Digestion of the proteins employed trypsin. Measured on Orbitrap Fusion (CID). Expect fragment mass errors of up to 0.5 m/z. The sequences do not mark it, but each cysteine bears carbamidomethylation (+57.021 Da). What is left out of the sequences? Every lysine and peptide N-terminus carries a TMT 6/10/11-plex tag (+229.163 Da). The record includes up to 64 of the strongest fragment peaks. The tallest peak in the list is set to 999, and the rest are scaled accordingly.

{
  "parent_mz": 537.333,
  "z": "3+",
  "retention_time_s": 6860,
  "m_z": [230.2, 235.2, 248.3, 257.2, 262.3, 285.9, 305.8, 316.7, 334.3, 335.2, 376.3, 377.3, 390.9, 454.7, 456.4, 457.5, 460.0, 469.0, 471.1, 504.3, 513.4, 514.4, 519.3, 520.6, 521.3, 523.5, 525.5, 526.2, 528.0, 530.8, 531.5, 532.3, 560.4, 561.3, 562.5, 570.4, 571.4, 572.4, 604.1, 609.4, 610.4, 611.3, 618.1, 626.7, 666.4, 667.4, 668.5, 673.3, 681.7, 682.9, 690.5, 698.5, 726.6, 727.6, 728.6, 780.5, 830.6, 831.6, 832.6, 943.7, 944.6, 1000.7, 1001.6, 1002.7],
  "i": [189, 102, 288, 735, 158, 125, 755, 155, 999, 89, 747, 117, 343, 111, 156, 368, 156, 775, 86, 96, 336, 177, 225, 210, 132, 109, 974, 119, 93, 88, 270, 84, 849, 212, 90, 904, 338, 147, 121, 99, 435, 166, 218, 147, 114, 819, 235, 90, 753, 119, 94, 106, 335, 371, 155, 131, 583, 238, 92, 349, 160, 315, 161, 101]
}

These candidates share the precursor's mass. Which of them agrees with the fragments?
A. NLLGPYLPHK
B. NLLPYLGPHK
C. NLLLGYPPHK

The answer is B, NLLPYLGPHK.

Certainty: confident, 99%
What each peak is: y1 (376.3), y2 (513.4), y2^2 (257.2), y3 (610.4), y3^2 (305.8), y5 (780.5), y5^2 (390.9), b2 (457.5), b3 (570.4), b5 (830.6), b7 (1000.7), b9^2 (618.1), y4^2 or b4^2 (334.3), y4 or b4 (667.4), b6 or y6 (943.7), p-18^3 (531.5), y1+i (377.3), b3+i (571.4), y3+i (611.3), b5+i (831.6), b7+i (1001.6)